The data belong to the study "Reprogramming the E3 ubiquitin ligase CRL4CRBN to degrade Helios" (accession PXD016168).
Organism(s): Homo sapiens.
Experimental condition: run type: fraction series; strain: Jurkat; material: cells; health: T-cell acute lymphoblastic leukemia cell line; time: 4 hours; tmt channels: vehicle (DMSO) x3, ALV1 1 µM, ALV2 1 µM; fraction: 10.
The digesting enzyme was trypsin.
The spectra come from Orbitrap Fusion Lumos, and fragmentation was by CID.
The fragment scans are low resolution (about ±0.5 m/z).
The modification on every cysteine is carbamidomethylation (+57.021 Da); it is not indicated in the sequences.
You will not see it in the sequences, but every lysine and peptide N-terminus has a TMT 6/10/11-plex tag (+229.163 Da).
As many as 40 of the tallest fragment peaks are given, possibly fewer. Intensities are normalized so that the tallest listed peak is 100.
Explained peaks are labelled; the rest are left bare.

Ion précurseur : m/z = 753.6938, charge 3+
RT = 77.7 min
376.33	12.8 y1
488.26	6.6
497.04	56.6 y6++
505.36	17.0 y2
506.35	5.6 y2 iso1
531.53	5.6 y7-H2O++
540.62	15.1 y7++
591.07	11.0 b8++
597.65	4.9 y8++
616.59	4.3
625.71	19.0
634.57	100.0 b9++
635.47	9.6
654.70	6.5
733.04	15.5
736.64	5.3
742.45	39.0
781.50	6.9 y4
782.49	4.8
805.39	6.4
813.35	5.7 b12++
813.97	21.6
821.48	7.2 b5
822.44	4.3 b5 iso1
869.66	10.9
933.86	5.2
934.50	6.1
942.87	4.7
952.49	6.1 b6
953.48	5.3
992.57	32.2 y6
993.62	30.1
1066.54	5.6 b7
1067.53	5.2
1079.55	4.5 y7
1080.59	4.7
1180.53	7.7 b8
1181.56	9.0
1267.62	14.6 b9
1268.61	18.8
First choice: YSPDEMNNSPNFEEK
Match confidence: almost certain
Other contenders: none close
Formula: C92[13C]8H149N21[15N]2O34S
Precursor mass error: +1.3 ppm
Cleavages seen: 9 of 14
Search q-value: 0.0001
Protein's organism: Homo sapiens